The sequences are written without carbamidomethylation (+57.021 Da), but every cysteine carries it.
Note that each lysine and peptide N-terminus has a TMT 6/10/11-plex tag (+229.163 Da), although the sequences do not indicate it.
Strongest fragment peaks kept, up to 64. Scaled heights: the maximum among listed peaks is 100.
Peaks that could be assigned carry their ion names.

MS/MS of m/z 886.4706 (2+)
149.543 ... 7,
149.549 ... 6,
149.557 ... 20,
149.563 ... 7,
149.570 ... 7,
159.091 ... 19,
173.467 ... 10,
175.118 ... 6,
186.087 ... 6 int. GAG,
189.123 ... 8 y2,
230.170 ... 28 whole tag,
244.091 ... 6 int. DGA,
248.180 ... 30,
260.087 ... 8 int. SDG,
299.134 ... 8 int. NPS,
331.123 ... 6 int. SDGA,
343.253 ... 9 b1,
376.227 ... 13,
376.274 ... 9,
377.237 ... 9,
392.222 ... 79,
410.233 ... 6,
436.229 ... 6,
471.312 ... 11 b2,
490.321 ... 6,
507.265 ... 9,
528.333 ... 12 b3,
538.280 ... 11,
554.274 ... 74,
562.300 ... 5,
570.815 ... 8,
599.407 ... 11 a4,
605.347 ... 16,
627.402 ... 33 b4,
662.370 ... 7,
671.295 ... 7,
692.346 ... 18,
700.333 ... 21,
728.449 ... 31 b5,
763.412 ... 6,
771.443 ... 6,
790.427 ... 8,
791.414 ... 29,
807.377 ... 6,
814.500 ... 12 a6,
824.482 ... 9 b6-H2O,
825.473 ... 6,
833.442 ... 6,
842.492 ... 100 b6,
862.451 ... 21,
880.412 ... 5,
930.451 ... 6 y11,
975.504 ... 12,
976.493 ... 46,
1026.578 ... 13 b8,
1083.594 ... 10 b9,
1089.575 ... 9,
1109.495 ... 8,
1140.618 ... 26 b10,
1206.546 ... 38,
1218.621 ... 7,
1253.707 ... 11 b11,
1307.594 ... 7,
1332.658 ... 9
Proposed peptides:
#1 LQGVTNPSGGLSDGAGL, very high, 99%
Modifications: only the fixed ones
Calculated monoisotopic mass: 1770.9315 Da
Share of listed intensity explained: 36%
Cleavages seen: 11 of 16
Protein: Glucoamylase (CTHT_0002240, G0RZA2)
Protein positions: 155-171
Taxon: Chaetomium thermophilum
Peptide ends: one end was not made by the enzyme
Order taken from the database: P7-S8, S12-A15, G16-L17

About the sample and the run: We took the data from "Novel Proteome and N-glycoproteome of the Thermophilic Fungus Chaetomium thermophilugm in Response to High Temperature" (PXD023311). Source species: Thermochaetoides thermophila. Sample details: strain: CGMCC 3.17990; material: mycelium; medium: CCM medium; time: 3 days growth; temperature: 30, 50 and 55 °C mixed in one TMT set; fraction: 1. Enzymatic digestion was performed using trypsin. Mass spectrometer: Q Exactive Plus. Fragmentation method: HCD.